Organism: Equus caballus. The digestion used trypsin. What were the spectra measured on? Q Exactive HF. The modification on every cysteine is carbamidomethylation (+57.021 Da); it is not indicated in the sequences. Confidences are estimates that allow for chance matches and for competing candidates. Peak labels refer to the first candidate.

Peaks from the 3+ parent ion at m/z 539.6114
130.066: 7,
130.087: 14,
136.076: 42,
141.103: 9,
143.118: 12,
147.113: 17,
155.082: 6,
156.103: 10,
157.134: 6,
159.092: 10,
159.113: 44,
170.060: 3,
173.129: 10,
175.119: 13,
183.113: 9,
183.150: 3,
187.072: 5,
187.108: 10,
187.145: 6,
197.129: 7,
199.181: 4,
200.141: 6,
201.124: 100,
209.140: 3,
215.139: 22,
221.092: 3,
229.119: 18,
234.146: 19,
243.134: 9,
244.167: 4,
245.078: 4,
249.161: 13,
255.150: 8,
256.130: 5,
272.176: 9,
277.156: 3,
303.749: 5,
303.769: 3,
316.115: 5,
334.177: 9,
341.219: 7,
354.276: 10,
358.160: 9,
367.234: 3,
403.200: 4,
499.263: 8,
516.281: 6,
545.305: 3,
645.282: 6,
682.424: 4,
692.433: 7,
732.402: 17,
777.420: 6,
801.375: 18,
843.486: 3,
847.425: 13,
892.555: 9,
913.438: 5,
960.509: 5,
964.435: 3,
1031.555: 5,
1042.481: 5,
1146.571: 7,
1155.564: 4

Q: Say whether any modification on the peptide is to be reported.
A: No, none to report.

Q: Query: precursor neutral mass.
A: The calculation (m/z − 1.00728) × 3 returns 1615.812 Da.

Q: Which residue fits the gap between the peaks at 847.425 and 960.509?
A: The gap amounts to 113.084; the matching residue is leucine or isoleucine (L/I) at residue mass 113.084.

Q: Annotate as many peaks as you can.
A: 130.087: y1-NH3, 147.113: y1, 201.124: a2, 229.119: b2, 234.146: y2, 316.115: int. EDA, 358.160: int. LED, 499.263: int. IDNR, 516.281: y9^2, 732.402: y6, 847.425: y7, 960.509: y8, 1031.555: y9, 1146.571: y10, 1155.564: b10

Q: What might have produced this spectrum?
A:
1. DILEDAIDNRLDSK: 99%

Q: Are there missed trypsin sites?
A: 1 altogether: after R10.

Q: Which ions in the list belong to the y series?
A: y1, y2, y6, y7, y8, y9 and y10.

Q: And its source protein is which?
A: Pre-mRNA processing factor 38B (STXBP3, A0A9L0T0R3), residues 508 to 521 (not unique: other genes encoding it, 2).